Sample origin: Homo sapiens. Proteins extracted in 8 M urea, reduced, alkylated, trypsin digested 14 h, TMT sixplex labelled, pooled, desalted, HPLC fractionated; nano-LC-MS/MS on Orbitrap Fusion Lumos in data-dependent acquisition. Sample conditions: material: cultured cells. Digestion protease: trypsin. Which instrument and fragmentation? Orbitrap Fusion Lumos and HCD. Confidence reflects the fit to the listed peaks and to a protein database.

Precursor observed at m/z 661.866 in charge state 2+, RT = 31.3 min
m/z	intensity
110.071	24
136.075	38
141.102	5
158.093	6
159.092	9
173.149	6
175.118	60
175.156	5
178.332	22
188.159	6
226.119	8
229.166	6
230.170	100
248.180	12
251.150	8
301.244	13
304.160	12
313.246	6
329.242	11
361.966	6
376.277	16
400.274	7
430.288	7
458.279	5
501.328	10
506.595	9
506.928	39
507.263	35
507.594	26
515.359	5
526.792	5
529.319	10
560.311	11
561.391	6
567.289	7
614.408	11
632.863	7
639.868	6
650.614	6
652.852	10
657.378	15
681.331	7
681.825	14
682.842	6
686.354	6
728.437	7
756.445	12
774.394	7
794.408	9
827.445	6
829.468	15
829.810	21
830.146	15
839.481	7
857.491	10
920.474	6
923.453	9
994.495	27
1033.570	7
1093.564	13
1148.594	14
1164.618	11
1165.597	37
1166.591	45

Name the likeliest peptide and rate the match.
  [TMT6plex]-VAEQVTYQR	0.99

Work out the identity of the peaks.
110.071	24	?
136.075	38	immonium Y
141.102	5	?
158.093	6	y1-NH3+
159.092	9	?
173.149	6	?
175.118	60	y1+
175.156	5	?
178.332	22	?
188.159	6	?
226.119	8	?
229.166	6	?
230.170	100	intact tag
248.180	12	?
251.150	8	?
301.244	13	a1+
304.160	12	?
313.246	6	?
329.242	11	b1+
361.966	6	?
376.277	16	?
400.274	7	b2+
430.288	7	?
458.279	5	?
501.328	10	a3+
506.595	9	?
506.928	39	?
507.263	35	?
507.594	26	?
515.359	5	?
526.792	5	?
529.319	10	b3+
560.311	11	?
561.391	6	?
567.289	7	y4+
614.408	11	?
632.863	7	?
639.868	6	?
650.614	6	?
652.852	10	p-H2O++
657.378	15	b4+
681.331	7	?
681.825	14	?
682.842	6	?
686.354	6	?
728.437	7	?
756.445	12	b5+
774.394	7	?
794.408	9	y6+
827.445	6	?
829.468	15	?
829.810	21	?
830.146	15	?
839.481	7	b6-H2O+
857.491	10	b6+
920.474	6	?
923.453	9	y7+
994.495	27	y8+
1033.570	7	?
1093.564	13	?
1148.594	14	b8+
1164.618	11	?
1165.597	37	?
1166.591	45	?